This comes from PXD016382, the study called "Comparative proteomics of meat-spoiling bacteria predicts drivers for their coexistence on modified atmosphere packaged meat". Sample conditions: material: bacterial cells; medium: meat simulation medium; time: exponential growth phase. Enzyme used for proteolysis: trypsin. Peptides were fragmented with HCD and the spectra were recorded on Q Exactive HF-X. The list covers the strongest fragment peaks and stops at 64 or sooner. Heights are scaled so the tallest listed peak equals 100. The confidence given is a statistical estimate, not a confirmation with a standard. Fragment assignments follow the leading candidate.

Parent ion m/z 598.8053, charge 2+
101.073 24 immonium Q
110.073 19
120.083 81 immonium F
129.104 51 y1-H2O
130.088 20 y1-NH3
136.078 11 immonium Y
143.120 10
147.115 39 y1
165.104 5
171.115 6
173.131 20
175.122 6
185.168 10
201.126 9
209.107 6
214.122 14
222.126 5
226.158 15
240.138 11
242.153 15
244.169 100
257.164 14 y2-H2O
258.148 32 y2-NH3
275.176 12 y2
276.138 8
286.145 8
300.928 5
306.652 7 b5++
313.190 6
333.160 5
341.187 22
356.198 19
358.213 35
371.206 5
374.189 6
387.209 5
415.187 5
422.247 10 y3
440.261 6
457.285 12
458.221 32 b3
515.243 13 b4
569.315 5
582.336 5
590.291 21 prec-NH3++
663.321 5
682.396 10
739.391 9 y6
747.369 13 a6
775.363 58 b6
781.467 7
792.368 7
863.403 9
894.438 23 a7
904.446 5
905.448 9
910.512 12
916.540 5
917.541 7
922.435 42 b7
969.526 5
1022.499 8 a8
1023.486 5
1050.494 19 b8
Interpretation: RWDGPYFQK
Probability correct: 0.99
Modifications: none
Elemental formula: C57H77N15O14
Bond coverage: 6 of 8
Precursor neutral mass: 1195.596 Da
Order not fixed by the main ion series: R1-D3